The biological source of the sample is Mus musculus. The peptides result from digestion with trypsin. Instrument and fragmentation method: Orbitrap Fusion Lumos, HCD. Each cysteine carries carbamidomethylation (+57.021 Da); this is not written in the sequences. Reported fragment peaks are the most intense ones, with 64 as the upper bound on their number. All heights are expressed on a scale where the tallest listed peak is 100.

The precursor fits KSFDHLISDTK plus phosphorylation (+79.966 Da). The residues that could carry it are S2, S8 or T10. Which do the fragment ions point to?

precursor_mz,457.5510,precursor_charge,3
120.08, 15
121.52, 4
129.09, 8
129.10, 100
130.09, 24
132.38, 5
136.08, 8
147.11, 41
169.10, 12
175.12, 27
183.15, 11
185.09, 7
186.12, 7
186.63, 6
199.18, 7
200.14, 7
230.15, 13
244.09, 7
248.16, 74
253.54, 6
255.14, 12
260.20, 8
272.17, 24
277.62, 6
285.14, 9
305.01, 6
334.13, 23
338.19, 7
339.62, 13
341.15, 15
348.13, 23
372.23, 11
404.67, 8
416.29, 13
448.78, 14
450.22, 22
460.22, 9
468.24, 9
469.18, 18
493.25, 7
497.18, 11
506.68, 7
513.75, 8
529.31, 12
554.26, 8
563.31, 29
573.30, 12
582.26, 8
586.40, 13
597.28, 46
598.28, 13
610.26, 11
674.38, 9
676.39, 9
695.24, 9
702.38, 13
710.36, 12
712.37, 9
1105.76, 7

Modification site S2, peptide KS[Phospho]FDHLISDTK. Putting the modification on S2 matches b5^2 at 348.13, y4 at 450.22 and y5 at 563.31; putting it on S8 does not. A modification at S2 accounts for y2 at 248.16, b5^2 at 348.13 and y5 at 563.31, whereas one at T10 does not.

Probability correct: 99%
Peak assignments:
  120.08 Imm-F
  129.10 y1-H2O
  130.09 y1-NH3
  147.11 y1
  230.15 y2-H2O
  248.16 y2
  339.62 b5-NH3^2
  348.13 b5^2
  404.67 b6^2
  450.22 y4
  460.22 b4-H3PO4
  563.31 y5
  597.28 b5-H3PO4
  676.39 y6
  710.36 b6-H3PO4